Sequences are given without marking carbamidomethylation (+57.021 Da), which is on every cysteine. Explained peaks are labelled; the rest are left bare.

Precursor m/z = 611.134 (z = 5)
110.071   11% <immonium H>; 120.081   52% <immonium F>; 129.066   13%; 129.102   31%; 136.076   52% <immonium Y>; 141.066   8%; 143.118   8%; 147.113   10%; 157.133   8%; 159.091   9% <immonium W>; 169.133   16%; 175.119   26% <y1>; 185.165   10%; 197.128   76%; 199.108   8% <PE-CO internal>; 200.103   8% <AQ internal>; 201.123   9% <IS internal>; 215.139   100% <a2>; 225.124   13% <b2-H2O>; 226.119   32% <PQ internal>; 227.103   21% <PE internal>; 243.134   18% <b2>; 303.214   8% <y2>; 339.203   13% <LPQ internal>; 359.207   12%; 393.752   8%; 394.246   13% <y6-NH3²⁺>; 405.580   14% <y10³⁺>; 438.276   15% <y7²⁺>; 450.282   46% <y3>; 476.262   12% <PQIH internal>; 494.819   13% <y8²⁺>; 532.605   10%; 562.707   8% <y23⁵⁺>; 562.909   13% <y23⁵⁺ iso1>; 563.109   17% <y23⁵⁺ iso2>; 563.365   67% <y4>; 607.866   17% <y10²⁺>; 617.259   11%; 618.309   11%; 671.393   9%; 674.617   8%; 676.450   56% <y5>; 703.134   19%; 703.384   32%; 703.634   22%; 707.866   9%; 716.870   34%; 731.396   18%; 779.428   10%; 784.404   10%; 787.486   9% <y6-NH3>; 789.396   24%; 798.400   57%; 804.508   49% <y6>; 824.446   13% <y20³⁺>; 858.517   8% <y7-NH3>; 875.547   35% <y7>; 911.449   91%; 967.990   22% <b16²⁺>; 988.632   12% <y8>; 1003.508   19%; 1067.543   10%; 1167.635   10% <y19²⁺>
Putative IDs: {"ELPQIHWEEVRGISYPELAQLIFKR": "high"}
Molecular formula: C142H219N37O38
Backbone bonds with an ion: 13 of 24
Neutral mass: 3050.634 Da
Stretches of unproven order: E1-L2, P3-I5, W7-Y15

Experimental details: The digest was prepared with trypsin. Tandem mass spectra were obtained on Orbitrap Exploris 480 by means of HCD fragmentation.